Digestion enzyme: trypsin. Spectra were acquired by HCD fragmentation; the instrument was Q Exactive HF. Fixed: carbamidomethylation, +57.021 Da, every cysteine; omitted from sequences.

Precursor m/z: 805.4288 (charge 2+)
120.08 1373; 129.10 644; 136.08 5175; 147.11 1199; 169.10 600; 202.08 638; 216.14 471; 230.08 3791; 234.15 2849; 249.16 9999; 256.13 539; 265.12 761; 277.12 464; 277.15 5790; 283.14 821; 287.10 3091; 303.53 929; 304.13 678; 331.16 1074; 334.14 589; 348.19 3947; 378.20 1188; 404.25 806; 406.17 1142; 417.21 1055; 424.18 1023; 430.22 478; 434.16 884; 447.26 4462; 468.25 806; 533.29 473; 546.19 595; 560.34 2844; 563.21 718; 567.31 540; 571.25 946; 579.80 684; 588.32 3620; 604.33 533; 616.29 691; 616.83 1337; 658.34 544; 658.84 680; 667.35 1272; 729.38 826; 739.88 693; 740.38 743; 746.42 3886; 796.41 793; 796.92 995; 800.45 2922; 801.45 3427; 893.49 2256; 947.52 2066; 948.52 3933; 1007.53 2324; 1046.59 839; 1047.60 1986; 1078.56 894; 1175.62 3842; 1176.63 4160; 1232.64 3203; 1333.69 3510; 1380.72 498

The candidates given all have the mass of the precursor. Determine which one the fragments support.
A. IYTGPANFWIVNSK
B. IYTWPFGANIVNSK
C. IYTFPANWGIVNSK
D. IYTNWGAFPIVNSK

Answer A: IYTGPANFWIVNSK. b and y ions matched: 17 for A, 11 for B, 11 for C and 11 for D.

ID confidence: 99%
Assigned peaks:
F immonium	120.08
y1-H2O	129.10
Y immonium	136.08
y1	147.11
internal PA	169.10
internal NS	202.08
y2-H2O	216.14
y2	234.15
a2	249.16
internal TGP	256.13
internal YT	265.12
b2	277.15
internal PAN	283.14
y3-NH3	331.16
y3	348.19
b3	378.20
b4-H2O	417.21
y4	447.26
y5	560.34
y10-NH3 2+	579.80
y10 2+	588.32
internal PANFW	616.29
y11 2+	616.83
y12-H2O 2+	658.34
y12-H2O 2+ 13C	658.84
y12 2+	667.35
internal PANFWI	729.38
y13-H2O 2+	739.88
y13-H2O 2+ 13C	740.38
y6	746.42
p-H2O 2+	796.41
p-H2O 2+ 13C	796.92
y7	893.49
y8	1007.53
y9	1078.56
y10	1175.62
y10 13C	1176.63
y11	1232.64
y12	1333.69